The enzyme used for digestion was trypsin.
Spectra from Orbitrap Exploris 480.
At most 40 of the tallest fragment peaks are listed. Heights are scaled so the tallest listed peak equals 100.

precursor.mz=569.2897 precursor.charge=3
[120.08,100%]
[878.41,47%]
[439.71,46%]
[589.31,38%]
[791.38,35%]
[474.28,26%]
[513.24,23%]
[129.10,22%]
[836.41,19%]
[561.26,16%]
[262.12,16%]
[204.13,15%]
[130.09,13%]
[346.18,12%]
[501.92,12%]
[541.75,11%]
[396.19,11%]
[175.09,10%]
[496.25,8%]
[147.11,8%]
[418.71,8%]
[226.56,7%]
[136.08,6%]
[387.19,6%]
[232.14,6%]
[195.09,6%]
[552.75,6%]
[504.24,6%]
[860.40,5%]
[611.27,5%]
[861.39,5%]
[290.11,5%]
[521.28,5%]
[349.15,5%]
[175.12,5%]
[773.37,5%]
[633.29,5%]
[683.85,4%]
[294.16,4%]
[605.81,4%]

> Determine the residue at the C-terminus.
K, lysine.

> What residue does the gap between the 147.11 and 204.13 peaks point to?
The spacing of 57.02 matches glycine (G), whose residue mass is 57.02.

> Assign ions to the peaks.
  147.11 y1 +K
  204.13 y2 +G
  611.27 y5 +DYE
  836.41 y7 +PK
  418.71 y7^2+
  683.85 y12^2+
  501.92 y13^3+ +H
  496.25 b5
  605.81 b11^2+
  129.10 y1-18
  130.09 y1-17
  294.16 internal HGV
  120.08 Imm-F
  136.08 Imm-Y

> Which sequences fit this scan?
#1 TTHGVINFPKDYEGK | 99%